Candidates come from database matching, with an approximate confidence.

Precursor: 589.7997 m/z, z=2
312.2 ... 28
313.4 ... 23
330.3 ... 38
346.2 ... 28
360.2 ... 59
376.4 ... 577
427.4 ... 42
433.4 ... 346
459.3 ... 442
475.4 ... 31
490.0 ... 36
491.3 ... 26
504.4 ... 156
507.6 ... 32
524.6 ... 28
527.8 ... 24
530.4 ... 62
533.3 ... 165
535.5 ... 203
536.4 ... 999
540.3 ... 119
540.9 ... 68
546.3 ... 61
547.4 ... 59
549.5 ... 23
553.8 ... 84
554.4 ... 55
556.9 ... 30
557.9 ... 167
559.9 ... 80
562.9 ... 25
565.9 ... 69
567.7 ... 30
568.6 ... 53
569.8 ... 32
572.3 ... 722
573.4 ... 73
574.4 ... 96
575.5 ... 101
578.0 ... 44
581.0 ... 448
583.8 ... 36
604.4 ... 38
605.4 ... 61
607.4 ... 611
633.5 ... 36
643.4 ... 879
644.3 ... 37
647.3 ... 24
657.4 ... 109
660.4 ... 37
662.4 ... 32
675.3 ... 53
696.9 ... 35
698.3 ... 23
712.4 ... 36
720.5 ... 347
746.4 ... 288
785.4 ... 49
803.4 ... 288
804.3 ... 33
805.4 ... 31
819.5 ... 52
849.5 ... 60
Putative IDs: {"[+42.0106]-ASEELAC[+57.0215]K[+229.1629]": "near certain, 99%"}
Modifications: acetylation on the N-terminus, carbamidomethylation on C7 and a TMT 6/10/11-plex tag on K8 | Calculated mass: 1177.5852 Da | Mass error: -0.3 ppm | Intensity explained: 65% | Bond coverage: 6 of 7 | From protein: EF-hand domain-containing protein D1 (EFHD1, Q9BUP0) | Location: 2-9
Annotated peaks: b3-H2O at 312.2; b3 at 330.3; y1 at 376.4; b4 at 459.3; y7²⁺ at 533.3; y2 at 536.4; b5 at 572.3; b5 isotope at 573.4; precursor-H2O²⁺ at 581.0; y3 at 607.4; b6 at 643.4; b6 isotope at 644.3; y4 at 720.5; b7-H2O at 785.4; b7 at 803.4; b7 isotope at 804.3; y5 at 849.5

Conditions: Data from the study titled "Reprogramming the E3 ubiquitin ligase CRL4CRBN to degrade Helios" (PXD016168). The sample derives from Homo sapiens. Recorded for this sample: run type: fraction series; strain: Jurkat; material: cells; health: T-cell acute lymphoblastic leukemia cell line; time: 4 hours; tmt channels: vehicle (DMSO) x3, ALV1 1 µM, ALV2 1 µM; fraction: 21. The sample was digested using trypsin. Instrument used: Orbitrap Fusion Lumos. Fragmentation used: CID. Expect fragment mass errors of up to 0.5 m/z.